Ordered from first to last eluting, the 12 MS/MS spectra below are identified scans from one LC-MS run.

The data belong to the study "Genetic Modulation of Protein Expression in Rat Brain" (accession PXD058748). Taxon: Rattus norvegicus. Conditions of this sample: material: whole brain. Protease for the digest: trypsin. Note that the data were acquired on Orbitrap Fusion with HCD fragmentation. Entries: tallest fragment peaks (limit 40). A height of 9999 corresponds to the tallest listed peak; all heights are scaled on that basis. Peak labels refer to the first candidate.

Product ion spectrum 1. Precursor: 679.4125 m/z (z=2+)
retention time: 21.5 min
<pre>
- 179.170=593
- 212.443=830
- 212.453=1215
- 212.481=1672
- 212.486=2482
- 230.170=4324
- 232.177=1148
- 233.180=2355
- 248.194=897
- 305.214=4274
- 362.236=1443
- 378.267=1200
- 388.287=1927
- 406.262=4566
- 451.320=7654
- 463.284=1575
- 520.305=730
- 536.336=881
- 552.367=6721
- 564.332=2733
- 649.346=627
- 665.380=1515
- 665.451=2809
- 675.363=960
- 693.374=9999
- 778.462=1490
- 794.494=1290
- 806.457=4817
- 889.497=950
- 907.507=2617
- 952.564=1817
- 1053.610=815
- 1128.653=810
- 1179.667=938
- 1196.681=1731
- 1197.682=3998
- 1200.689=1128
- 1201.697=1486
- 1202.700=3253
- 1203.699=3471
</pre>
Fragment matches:
mz,ion
451.320,y1
552.367,y2
665.451,y3
794.494,y4
952.564,y6
406.262,b1
463.284,b2
564.332,b3
693.374,b4
806.457,b5
907.507,b6
675.363,b4-H2O
889.497,b6-H2O
378.267,a1
536.336,a3
665.380,a4
778.462,a5
305.214,intact tag
Candidate sequences:
1. (tmtpro)-TGTEITK(tmtpro), 0.98

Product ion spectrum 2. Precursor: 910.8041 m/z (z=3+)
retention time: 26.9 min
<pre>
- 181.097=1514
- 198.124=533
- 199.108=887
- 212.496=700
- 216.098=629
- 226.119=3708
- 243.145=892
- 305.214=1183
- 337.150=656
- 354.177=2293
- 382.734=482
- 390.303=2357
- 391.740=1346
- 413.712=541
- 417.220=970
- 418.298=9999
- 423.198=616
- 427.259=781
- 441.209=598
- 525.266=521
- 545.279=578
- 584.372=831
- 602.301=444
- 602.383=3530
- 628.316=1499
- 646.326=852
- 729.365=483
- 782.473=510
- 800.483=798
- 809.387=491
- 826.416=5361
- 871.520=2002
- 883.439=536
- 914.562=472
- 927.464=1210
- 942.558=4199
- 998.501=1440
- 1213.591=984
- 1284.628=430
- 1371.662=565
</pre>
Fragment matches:
mz,ion
417.220,y4
545.279,y5
646.326,y6
418.298,b1
602.383,b3
800.483,b5
871.520,b6
942.558,b7
628.316,y6-H2O
729.365,y7-CH4SO
826.416,y8-CH4SO
927.464,y9-CH4SO
998.501,y10-CH4SO
1213.591,y12-CH4SO
1284.628,y13-CH4SO
1371.662,y14-CH4SO
584.372,b3-H2O
782.473,b5-H2O
390.303,a1
914.562,a7
181.097,internal PT-H2O
198.124,internal PQ-CO
199.108,internal PT
216.098,internal QS
226.119,internal PQ
354.177,internal PQQ
441.209,internal PQQS
525.266,internal PSPTAA
305.214,intact tag
Candidate sequences:
1. (tmtpro)-LPSPTAAPQQSASQATPM(ox)TQGQGR, 0.90

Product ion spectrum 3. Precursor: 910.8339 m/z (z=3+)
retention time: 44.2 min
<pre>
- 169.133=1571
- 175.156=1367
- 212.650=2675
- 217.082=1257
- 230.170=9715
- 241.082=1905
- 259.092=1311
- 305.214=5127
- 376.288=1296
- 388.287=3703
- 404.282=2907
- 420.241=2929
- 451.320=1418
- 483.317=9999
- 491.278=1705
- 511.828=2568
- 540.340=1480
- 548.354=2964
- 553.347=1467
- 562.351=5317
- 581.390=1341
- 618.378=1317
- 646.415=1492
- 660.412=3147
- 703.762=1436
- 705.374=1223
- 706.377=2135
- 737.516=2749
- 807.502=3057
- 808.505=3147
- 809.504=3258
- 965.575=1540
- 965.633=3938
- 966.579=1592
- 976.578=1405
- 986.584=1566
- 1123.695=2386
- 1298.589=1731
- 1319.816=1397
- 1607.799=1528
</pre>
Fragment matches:
mz,ion
1298.589,y8
1607.799,y11
737.516,b1
965.633,b3
483.317,b3²⁺
511.828,b4²⁺
1123.695,b5
562.351,b5²⁺
1319.816,b7
660.412,b7²⁺
217.082,y2-H2O
553.347,b5-H2O²⁺
986.584,internal PVIK(tmtpro)ED
305.214,intact tag
Candidate sequences:
1. (tmtpro)-K(tmtpro)LDGTPVIK(tmtpro)EDEEEES, 0.90

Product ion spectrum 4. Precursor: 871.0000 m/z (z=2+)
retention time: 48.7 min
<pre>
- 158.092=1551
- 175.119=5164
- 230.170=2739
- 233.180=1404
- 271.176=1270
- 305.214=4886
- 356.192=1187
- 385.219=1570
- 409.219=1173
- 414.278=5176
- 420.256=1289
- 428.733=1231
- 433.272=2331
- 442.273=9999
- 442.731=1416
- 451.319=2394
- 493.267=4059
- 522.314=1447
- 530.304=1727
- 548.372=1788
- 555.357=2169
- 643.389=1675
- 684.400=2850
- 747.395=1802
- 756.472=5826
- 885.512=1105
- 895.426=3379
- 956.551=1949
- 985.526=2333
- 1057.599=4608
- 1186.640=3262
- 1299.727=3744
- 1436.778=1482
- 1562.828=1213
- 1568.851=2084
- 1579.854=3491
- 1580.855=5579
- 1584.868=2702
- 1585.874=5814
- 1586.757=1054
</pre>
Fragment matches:
mz,ion
175.119,y1
530.304,y5
643.389,y6
756.472,y7
885.512,y8
956.551,y9
1057.599,y10
1186.640,y11
1299.727,y12
442.273,b1
555.357,b2
684.400,b3
985.526,b6
493.267,b6²⁺
158.092,y1-NH3
271.176,y2-NH3
385.219,y3-NH3
1436.778,b11-NH3
414.278,a1
356.192,internal LGAN
305.214,intact tag
Candidate sequences:
1. (tmtpro)-HLETAEILGANIR, 0.99

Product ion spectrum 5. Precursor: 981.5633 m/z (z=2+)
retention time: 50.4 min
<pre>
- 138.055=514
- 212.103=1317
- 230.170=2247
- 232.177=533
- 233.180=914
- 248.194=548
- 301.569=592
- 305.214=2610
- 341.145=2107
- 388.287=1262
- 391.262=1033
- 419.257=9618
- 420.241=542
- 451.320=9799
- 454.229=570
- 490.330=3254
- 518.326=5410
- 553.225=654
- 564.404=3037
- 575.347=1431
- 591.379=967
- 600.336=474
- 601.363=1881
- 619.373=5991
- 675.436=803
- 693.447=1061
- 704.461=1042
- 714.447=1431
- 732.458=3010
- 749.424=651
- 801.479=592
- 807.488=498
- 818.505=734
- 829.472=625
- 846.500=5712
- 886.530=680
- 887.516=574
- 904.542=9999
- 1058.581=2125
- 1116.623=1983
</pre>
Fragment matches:
mz,ion
451.320,y1
564.404,y2
693.447,y3
807.488,y4
904.542,y5
1116.623,y7
419.257,b1
518.326,b2
619.373,b3
732.458,b4
846.500,b5
1058.581,b7
675.436,y3-H2O
886.530,y5-H2O
887.516,y5-NH3
601.363,b3-H2O
714.447,b4-H2O
829.472,b5-NH3
391.262,a1
490.330,a2
591.379,a3
704.461,a4
818.505,a5
212.103,internal NP
341.145,internal PNE
454.229,internal PNEI
553.225,internal PDPNE
305.214,intact tag
Candidate sequences:
1. (tmtpro)-NVTLNPDPNEIK(tmtpro), 0.99

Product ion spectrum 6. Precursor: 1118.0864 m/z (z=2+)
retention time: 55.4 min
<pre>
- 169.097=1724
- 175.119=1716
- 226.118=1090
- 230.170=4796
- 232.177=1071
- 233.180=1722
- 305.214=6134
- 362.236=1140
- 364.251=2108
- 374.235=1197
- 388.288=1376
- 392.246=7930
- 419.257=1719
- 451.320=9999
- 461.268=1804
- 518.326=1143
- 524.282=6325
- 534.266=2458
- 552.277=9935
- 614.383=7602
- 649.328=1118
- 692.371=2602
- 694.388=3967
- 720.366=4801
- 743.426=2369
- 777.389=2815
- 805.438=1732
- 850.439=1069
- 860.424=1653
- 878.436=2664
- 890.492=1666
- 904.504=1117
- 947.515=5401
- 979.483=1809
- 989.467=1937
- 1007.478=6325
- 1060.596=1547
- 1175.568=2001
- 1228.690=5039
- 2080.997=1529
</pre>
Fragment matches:
mz,ion
451.320,y1
614.383,y2
743.426,y3
890.492,y4
947.515,y5
1060.596,y6
1228.690,y8
392.246,b1
552.277,b2
649.328,b3
720.366,b4
777.389,b5
878.436,b6
1007.478,b7
1175.568,b9
534.266,b2-H2O
860.424,b6-H2O
989.467,b7-H2O
364.251,a1
524.282,a2
692.371,a4
850.439,a6
979.483,a7
169.097,internal PA
226.118,internal PAG
305.214,intact tag
Candidate sequences:
1. (tmtpro)-SC(cam)PAGTEPALGFEYK(tmtpro), 0.99
Likely also present: (tmtpro)-GGVSAEVYTEEDAVSYVR [z=2] - y1 175.119, b2 419.257, b3 518.326, y6 694.388, b6 805.438, b7 904.504

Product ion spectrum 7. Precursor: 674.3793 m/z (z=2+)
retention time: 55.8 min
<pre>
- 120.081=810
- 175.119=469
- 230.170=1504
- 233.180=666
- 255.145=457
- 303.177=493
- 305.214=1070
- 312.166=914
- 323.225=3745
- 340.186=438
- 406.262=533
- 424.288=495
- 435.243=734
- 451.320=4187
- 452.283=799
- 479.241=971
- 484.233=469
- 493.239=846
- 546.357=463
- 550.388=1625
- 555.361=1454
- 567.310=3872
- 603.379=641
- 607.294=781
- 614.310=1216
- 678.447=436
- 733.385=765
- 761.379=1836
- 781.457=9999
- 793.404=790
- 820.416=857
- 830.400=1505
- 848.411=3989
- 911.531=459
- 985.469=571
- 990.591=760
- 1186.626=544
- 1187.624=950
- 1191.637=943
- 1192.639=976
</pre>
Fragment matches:
mz,ion
175.119,y1
555.361,y5
781.457,y7
452.283,b1
567.310,b2
793.404,b4
255.145,y2-NH3
312.166,y3-NH3
424.288,a1
340.186,internal PEI
120.081,immonium F
305.214,intact tag
Candidate sequences:
1. (tmtpro)-FDPEIIGPR, 0.90

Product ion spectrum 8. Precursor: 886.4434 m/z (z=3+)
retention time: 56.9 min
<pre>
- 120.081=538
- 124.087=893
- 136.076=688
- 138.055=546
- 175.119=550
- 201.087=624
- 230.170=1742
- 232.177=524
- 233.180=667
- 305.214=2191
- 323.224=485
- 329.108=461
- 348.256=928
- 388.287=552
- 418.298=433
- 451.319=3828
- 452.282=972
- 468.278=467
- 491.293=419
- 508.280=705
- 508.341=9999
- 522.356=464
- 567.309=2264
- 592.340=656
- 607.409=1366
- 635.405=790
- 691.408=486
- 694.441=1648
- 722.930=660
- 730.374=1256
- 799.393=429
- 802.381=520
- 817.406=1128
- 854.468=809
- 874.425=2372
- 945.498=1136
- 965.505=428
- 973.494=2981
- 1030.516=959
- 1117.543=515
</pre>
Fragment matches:
mz,ion
451.319,y1
508.341,y2
607.409,y3
694.441,y4
854.468,y5
452.282,b1
567.309,b2
730.374,b3
817.406,b4
874.425,b5
973.494,b6
1030.516,b7
1117.543,b8
965.505,y6-H2O
799.393,b4-H2O
945.498,a6
201.087,internal AE
120.081,immonium F
136.076,immonium Y
305.214,intact tag
Candidate sequences:
1. (tmtpro)-FDYSGVGSSDGNLAEC(cam)SVGK(tmtpro), 0.90

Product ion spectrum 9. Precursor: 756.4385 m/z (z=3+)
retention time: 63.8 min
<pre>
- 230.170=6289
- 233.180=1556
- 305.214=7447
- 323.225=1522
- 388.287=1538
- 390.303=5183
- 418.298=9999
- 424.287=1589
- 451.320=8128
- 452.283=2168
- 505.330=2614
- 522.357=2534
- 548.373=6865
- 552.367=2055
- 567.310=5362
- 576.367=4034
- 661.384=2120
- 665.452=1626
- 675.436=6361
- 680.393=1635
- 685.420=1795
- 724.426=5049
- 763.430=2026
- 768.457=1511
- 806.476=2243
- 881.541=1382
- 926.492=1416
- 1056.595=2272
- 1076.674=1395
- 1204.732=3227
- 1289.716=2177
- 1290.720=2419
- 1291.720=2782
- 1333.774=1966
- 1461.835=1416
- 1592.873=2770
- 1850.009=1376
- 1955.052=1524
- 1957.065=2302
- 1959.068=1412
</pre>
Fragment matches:
mz,ion
451.320,y1
548.373,y2
1076.674,y7
1204.732,y9
1333.774,y10
1461.835,y11
1592.873,y12
1850.009,y15
418.298,b1
505.330,b2
576.367,b3
675.436,b4
806.476,b5
390.303,a1
305.214,intact tag
Candidate sequences:
1. (tmtpro)-ISAVMQEGAASLTRPK(tmtpro), 0.99

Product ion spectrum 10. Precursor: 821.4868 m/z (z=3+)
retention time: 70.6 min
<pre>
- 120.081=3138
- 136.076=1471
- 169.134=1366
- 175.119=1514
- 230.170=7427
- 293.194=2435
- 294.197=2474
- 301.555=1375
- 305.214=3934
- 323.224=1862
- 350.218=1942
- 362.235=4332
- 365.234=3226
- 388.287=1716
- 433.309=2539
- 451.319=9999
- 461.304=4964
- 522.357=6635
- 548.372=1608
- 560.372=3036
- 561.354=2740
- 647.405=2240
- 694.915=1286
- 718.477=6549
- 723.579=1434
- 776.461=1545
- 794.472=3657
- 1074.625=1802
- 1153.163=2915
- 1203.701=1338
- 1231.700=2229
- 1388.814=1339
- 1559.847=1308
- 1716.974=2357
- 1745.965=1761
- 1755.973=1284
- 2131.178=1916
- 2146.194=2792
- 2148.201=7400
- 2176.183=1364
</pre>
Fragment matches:
mz,ion
451.319,y1
522.357,y2
718.477,y4
1074.625,y8
362.235,b1
461.304,b2
560.372,b3
647.405,b4
794.472,b5
1388.814,b10
694.915,b10²⁺
776.461,b5-H2O
433.309,a2
120.081,immonium F
305.214,intact tag
Candidate sequences:
1. (tmtpro)-GVVSFPIRVEPGMAPVAK(tmtpro), 0.99

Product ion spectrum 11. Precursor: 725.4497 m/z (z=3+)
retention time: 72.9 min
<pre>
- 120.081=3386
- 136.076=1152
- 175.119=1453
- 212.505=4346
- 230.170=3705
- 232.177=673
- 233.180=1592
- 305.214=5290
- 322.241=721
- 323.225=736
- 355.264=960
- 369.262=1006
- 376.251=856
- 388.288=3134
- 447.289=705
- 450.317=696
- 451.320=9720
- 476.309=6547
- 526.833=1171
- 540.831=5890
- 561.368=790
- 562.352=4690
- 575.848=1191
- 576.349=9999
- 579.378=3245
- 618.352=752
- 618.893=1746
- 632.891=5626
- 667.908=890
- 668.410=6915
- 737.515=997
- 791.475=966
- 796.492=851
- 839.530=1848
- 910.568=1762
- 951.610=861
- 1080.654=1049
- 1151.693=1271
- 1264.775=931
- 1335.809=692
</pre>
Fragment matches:
mz,ion
451.320,y1
579.378,y2
839.530,y4
910.568,y5
737.515,b1
369.262,b1²⁺
951.610,b3
476.309,b3²⁺
1080.654,b4
540.831,b4²⁺
1151.693,b5
576.349,b5²⁺
1264.775,b6
632.891,b6²⁺
1335.809,b7
668.410,b7²⁺
561.368,y2-H2O
562.352,y2-NH3
120.081,immonium F
305.214,intact tag
Candidate sequences:
1. (tmtpro)-K(tmtpro)VDEAIALFQK(tmtpro), 0.99

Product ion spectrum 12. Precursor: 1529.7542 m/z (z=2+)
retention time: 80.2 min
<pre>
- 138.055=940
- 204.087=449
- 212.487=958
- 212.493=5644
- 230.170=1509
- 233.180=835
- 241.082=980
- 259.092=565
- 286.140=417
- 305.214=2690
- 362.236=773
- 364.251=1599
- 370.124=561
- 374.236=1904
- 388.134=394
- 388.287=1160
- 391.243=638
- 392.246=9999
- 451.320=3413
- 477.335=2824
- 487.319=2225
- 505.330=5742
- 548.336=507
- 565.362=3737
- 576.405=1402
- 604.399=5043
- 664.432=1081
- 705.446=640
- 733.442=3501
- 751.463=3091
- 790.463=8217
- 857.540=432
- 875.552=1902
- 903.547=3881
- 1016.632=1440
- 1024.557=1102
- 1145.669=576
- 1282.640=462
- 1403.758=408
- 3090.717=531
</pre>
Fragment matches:
mz,ion
451.320,y1
565.362,y2
664.432,y3
751.463,y4
1024.557,y7
1282.640,y9
392.246,b1
505.330,b2
604.399,b3
733.442,b4
790.463,b5
903.547,b6
1016.632,b7
1145.669,b8
1403.758,b10
548.336,y2-NH3
487.319,b2-H2O
364.251,a1
477.335,a2
576.405,a3
705.446,a4
875.552,a6
241.082,internal EE-H2O
259.092,internal EE
286.140,internal VEG
370.124,internal EEE-H2O
388.134,internal EEE
305.214,intact tag
Candidate sequences:
1. (tmtpro)-SIVEGIIEEEEEDEEGSESVNK(tmtpro), 0.99